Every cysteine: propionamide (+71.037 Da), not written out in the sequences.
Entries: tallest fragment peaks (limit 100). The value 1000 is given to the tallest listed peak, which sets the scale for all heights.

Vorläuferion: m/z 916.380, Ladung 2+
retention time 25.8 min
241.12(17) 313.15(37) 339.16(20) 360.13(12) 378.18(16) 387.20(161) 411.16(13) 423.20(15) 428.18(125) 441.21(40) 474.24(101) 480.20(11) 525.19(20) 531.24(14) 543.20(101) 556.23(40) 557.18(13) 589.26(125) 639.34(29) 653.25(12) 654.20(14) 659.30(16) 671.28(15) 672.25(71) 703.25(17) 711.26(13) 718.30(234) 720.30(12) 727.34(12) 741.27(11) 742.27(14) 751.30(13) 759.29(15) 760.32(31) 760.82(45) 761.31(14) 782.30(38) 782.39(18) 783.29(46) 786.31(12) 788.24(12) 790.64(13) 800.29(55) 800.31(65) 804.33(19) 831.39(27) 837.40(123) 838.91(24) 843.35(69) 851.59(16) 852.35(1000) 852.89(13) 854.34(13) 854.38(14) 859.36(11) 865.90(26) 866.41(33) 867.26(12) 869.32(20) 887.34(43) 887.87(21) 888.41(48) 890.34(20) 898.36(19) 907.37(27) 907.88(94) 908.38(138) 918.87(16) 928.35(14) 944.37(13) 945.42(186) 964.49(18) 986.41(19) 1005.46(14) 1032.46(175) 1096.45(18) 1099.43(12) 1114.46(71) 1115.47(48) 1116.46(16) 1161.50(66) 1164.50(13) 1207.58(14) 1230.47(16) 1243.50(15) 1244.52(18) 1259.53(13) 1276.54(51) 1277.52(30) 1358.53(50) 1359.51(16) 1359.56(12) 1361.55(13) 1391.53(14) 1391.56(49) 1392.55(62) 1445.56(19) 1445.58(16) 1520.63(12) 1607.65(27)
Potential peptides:
1. GAPSQDDESGGIEDSPDR - 0.99
Chemical formula: C71H110N22O35; Calculated monoisotopic mass: 1830.7504 Da; Share of listed intensity explained: 75%; Bonds covered: 14 of 17; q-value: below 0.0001; Protein: Band 4.1-like protein 1 (EPB41L1, Q9H4G0); Protein positions: 664-681; Protein's organism: Homo sapiens; Precursor neutral mass: 1830.745 Da; Residues whose order the peaks leave open: P3-S4, P16-R18
Annotation:
* 313.15 = b4
* 387.20 = y3
* 423.20 = b5-H2O
* 428.18 = internal PSQD
* 441.21 = b5
* 474.24 = y4
* 543.20 = internal PSQDD
* 556.23 = b6
* 589.26 = y5
* 653.25 = b7-H2O
* 671.28 = b7
* 672.25 = internal PSQDDE
* 718.30 = y6
* 751.30 = y14-H2O++
* 760.32 = y14++
* 760.82 = y14++ isotope
* 782.30 = b8-H2O
* 783.29 = b8-NH3
* 800.31 = b8
* 831.39 = y7
* 843.35 = y16-H2O++
* 852.35 = y16++
* 869.32 = b9-H2O
* 887.34 = b9
* 887.87 = y17++
* 888.41 = y8
* 907.37 = p-H2O++
* 907.88 = p-NH3++
* 908.38 = p-NH3++ isotope
* 944.37 = b10
* 945.42 = y9
* 1032.46 = y10
* 1096.45 = b12-H2O
* 1114.46 = b12
* 1161.50 = y11
* 1243.50 = b13
* 1276.54 = y12
* 1358.53 = b14
* 1391.56 = y13
* 1445.56 = b15

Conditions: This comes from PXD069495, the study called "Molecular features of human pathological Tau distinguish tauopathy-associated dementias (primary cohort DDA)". The analysed material came from Homo sapiens. The sample: material: cerebral cortex; clinical group: Alzheimer disease; extract: sarkosyl-insoluble fraction. Enzymatic digestion was performed using trypsin. Instrument used: timsTOF Pro.